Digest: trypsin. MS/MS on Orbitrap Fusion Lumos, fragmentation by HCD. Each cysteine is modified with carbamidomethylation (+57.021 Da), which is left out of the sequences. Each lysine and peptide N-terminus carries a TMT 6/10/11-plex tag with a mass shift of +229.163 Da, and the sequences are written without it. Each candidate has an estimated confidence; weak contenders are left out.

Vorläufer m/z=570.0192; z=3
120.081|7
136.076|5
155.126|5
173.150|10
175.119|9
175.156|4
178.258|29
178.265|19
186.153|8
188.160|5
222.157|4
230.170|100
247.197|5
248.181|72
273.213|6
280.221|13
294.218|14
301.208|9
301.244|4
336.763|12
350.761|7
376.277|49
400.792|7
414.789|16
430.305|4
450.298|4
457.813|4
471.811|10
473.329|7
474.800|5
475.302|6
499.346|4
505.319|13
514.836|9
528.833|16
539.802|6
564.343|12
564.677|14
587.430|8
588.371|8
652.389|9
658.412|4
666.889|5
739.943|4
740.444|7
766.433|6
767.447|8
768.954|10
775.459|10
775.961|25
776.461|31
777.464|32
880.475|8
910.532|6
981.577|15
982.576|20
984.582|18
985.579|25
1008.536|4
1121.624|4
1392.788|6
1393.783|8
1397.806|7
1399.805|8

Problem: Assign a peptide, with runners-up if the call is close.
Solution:
1) KIQNNFEK: 99%

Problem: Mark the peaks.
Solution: y(1) (376.28), y(2) (505.32), y(3) (652.39), y(4) (766.43), y(5) (880.48), y(6) (1008.54), y(7) (1121.62), b(1) (587.43), b(1)++ (294.22), b(2)++ (350.76), b(3)++ (414.79), b(4)++ (471.81), b(5)++ (528.83), b(7)++ (666.89), precursor-NH3+++ (564.34), F immonium (120.08), cleaved tag (230.17), precursor-NH3+++ iso1 (564.68)

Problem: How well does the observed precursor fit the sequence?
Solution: Since the calculated m/z is 570.0169, the error works out to +4.1 ppm.

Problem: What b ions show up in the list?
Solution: b1, b2, b3, b4, b5 and b7.

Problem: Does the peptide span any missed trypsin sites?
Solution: 1, on the C-terminal side of K1.